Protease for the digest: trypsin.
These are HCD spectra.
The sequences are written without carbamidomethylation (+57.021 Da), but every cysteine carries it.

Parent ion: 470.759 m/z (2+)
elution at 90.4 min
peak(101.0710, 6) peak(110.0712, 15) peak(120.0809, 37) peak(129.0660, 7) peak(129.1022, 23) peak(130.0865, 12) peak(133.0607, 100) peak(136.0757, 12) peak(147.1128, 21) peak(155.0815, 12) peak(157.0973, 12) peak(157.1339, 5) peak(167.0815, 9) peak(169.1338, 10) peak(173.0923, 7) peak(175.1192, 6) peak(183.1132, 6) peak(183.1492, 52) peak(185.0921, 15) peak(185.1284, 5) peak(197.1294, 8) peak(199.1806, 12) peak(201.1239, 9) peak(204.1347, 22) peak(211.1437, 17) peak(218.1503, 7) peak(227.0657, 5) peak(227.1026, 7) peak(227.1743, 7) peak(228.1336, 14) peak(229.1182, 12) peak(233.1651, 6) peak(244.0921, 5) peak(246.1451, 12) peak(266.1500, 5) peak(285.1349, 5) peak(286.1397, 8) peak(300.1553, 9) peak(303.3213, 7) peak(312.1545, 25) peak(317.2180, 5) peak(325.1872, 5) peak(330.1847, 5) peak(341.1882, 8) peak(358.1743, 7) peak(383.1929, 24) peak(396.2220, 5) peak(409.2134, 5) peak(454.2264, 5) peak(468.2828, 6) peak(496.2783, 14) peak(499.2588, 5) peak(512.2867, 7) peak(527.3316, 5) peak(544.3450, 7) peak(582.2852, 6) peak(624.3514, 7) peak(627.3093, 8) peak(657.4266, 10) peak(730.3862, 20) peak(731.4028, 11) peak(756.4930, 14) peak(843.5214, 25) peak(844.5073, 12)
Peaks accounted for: 133.06 y1; 246.15 y2; 129.07 b2; 396.22 b5; 582.29 b7; 228.13 y2-18; 229.12 y2-17; 101.07 a2
Call: AGAPVDALIN, very high
Monoisotopic mass: 939.5025 Da; Bonds covered: 5 of 9; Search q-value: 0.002; Measured neutral mass: 939.503 Da; Stretches of unproven order: A1-G2, A3-V5, D6-A7